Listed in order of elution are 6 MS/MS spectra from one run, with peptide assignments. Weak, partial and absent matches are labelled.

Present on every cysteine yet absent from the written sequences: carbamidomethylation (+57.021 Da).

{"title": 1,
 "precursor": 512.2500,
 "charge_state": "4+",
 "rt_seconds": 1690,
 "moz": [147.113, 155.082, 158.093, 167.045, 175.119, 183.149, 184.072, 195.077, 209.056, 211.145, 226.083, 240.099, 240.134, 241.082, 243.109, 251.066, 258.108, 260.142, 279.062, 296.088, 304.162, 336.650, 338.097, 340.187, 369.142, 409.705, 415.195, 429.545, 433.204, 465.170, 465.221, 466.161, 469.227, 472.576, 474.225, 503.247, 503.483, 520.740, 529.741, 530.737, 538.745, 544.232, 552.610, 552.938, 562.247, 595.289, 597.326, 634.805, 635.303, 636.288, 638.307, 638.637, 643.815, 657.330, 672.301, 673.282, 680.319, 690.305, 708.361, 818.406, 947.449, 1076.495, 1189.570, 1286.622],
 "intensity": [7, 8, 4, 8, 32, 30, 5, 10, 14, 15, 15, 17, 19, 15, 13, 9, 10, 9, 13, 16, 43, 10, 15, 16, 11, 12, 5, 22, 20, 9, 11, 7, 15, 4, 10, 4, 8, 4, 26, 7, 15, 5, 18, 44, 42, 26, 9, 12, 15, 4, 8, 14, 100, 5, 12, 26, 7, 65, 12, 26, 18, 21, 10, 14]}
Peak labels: 175.119 -> y1; 304.162 -> y2; 433.204 -> y3; 562.247 -> y4; 690.305 -> y5; 818.406 -> y6; 409.705 -> y6^2; 947.449 -> y7; 474.225 -> y7^2; 1076.495 -> y8; 538.745 -> y8^2; 1189.570 -> y9; 595.289 -> y9^2; 1286.622 -> y10; 643.815 -> y10^2; 429.545 -> y10^3; 243.109 -> b2; 158.093 -> y1-NH3; 415.195 -> y3-H2O; 544.232 -> y4-H2O; 672.301 -> y5-H2O; 673.282 -> y5-NH3; 336.650 -> y5-H2O^2; 465.221 -> y7-H2O^2; 529.741 -> y8-H2O^2; 634.805 -> y10-H2O^2; 635.303 -> y10-NH3^2; 226.083 -> b2-NH3; 183.149 -> internal PL-CO; 211.145 -> internal PL; 240.099 -> internal QE-H2O; 258.108 -> internal QE; 260.142 -> internal MK; 340.187 -> internal PLE; 469.227 -> internal PLEE; 597.326 -> internal PLEEK
Best candidate: NQEQMKPLEEKQEEER via the M+1 peak [high, 90%]
Chemical formula: C83H137N25O33S; Monoisotopic mass: 2043.9531 Da; Protein: 26S proteasome regulatory subunit 4 (PSMC1, P62191); Position in protein: 81-96; Taxon: Homo sapiens; Residues whose order the peaks leave open: N1-Q2, E3-K6

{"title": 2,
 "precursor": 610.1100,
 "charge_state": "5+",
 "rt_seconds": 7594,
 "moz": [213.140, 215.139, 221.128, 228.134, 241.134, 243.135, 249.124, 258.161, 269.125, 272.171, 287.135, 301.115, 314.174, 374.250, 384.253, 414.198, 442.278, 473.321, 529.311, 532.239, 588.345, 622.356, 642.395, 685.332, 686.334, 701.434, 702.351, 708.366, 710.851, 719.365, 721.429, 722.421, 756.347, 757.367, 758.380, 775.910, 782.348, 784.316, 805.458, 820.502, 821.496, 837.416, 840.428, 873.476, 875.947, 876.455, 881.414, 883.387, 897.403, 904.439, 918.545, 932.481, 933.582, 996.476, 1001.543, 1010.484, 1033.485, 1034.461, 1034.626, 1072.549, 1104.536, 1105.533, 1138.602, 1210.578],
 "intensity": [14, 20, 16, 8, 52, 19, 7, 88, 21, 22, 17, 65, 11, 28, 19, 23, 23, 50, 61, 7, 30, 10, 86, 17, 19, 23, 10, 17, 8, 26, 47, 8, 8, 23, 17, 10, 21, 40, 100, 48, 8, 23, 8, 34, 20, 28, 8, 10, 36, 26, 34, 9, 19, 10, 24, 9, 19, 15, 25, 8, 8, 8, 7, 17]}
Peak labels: 374.250 -> y3; 473.321 -> y4; 588.345 -> y5; 701.434 -> y6; 873.476 -> y8; 1001.543 -> y9; 1138.602 -> y10; 719.365 -> y13^2; 775.910 -> y14^2; 840.428 -> y15^2; 875.947 -> y16^2; 932.481 -> y17^2; 710.851 -> y13-NH3^2; 258.161 -> a2; 301.115 -> internal QGD; 314.174 -> internal IAE; 414.198 -> internal QGDL; 876.455 -> y16^2 iso1
Best candidate: WVGGQHPCFIIAEIGQNHQGDLDVAKR via the M+1 peak [high, 90%]
Chemical formula: C134H205N41O39S; Monoisotopic mass: 3044.5039 Da; Protein: N-acetylneuraminate-9-phosphate synthase (NANS, Q9NR45); Position in protein: 12-38; Taxon: Homo sapiens; Residues whose order the peaks leave open: W1-I10, G15-N17, G20-D21, A25-R27

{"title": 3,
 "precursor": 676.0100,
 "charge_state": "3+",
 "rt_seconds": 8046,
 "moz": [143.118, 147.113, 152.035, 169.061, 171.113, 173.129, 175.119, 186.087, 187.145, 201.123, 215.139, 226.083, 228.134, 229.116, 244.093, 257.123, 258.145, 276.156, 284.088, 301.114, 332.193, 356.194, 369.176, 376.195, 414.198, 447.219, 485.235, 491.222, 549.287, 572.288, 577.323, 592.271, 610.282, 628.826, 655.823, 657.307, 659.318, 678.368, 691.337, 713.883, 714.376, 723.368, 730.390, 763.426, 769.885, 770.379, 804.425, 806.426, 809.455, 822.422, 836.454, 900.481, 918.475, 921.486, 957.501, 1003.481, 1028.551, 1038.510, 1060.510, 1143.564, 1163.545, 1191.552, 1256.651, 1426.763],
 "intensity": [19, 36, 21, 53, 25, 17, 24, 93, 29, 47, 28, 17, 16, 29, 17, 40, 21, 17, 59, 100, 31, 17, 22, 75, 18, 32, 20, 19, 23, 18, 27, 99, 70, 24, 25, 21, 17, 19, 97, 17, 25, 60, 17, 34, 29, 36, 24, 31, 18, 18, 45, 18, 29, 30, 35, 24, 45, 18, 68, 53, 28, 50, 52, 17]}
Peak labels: 147.113 -> y1; 276.156 -> y2; 577.323 -> y5; 763.426 -> y7; 900.481 -> y8; 957.501 -> y9; 1028.551 -> y10; 1143.564 -> y11; 572.288 -> y11^2; 1256.651 -> y12; 628.826 -> y12^2; 678.368 -> y13^2; 1426.763 -> y14; 713.883 -> y14^2; 806.426 -> y16^2; 186.087 -> b2; 301.114 -> b3; 414.198 -> b4; 258.145 -> y2-H2O; 169.061 -> b2-NH3; 284.088 -> b3-NH3; 244.093 -> internal DAG; 257.123 -> internal GQA; 356.194 -> internal GQAV
Best candidate: GQDLGQAVLDAGHSVSTLEK via the M+1 peak [low, 50%]; else GQDLGQ(deam)AVLDAGHSVSTLEK [low, 40%]
Protein: Laminin subunit alpha-5 (LAMA5, O15230); Position in protein: 2669-2688; Taxon: Homo sapiens

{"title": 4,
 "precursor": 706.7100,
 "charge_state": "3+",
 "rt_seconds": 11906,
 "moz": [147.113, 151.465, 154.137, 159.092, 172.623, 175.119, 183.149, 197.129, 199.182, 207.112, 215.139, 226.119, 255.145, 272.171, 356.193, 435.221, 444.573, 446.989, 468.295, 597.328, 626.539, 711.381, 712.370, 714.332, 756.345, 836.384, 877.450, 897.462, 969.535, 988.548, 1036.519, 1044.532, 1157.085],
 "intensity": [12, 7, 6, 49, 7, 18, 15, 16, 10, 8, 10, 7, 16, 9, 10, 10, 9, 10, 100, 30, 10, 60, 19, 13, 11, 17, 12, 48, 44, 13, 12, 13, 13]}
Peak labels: 175.119 -> y1; 272.171 -> y2; 468.295 -> y4; 597.328 -> y5; 711.381 -> y6; 356.193 -> y6^2; 897.462 -> y7; 1044.532 -> y8; 255.145 -> y2-NH3; 226.119 -> b2-NH3; 969.535 -> b8-NH3; 197.129 -> internal PV; 159.092 -> imm W
Best candidate: KNQLLLEFSFWNEPVPR via the M+1 peak [low, 55%]; else KNQ(deam)LLLEFSFWNEPVPR [very low, 25%]; else KN(deam)QLLLEFSFWNEPVPR [very low, 10%]
Protein: Protein NipSnap homolog 2 (NIPSNAP2, O75323); Position in protein: 165-181; Taxon: Homo sapiens

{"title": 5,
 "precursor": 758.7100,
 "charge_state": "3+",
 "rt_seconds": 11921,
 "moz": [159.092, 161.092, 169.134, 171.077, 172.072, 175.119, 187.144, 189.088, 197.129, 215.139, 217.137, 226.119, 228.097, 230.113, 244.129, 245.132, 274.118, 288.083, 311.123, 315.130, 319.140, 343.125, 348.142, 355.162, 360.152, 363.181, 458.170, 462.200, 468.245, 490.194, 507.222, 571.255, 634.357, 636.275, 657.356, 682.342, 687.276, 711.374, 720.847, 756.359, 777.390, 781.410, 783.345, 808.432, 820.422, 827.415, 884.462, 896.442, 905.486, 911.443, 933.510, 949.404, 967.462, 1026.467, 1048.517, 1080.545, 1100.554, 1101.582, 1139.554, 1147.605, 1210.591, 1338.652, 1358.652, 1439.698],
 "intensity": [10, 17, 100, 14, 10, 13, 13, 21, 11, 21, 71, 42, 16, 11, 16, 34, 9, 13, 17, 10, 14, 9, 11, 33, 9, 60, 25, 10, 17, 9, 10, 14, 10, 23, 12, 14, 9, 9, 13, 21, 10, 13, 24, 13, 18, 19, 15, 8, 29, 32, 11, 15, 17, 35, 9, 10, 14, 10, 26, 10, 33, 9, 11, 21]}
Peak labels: 175.119 -> y1; 363.181 -> y3; 636.275 -> y6; 783.345 -> y7; 911.443 -> y8; 1026.467 -> y9; 1139.554 -> y10; 1210.591 -> y11; 720.847 -> y13^2; 777.390 -> y14^2; 884.462 -> y16^2; 189.088 -> b2; 360.152 -> b4; 507.222 -> b5; 171.077 -> b2-H2O; 228.097 -> b3-H2O; 343.125 -> b4-NH3; 490.194 -> b5-NH3; 161.092 -> a2; 319.140 -> internal GNF
Best candidate: STGNFLTLTQ(deam)AIDKFSADGMR [moderate, 70%]; else STGNFLTLTQAIDKFSADGMR via the M+1 peak [very low, 25%]
Protein: Leucine--tRNA ligase, cytoplasmic (LARS1, Q9P2J5); Position in protein: 720-740; Taxon: Homo sapiens

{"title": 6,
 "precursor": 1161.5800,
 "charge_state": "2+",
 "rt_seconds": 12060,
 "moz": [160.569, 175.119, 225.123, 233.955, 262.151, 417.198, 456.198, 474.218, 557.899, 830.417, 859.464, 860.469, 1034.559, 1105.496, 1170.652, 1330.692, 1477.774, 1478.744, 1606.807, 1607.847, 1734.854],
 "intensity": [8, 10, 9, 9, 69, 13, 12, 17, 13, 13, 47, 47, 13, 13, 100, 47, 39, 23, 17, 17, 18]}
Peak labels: 175.119 -> y1; 262.151 -> y2; 859.464 -> y7; 1170.652 -> y10; 1330.692 -> y11; 1477.774 -> y12; 1606.807 -> y13; 1734.854 -> y14; 474.218 -> b5; 417.198 -> internal SSEL; 860.469 -> y7 iso1
Best candidate: IGSSELQEFCPTILQQLDSR via the M+1 peak [high, 90%]
Chemical formula: C99H161N27O35S; Monoisotopic mass: 2320.1369 Da; Protein: Metal cation symporter ZIP14 (SLC39A14, Q15043); Position in protein: 109-128; Taxon: Homo sapiens; Residues whose order the peaks leave open: I1-E5, P11-I13, L14-D18

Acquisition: Derived from Homo sapiens. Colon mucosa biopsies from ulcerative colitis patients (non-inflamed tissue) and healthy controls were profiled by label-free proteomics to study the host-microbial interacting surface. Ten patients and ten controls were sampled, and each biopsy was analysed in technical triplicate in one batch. Sample conditions: material: colon mucosa biopsy (sigmoid); clinical group: healthy control; method: nanoLC C18, Q Exactive Plus, positive DDA, label-free. Proteolytic enzyme: trypsin. Fragment ions were generated by HCD.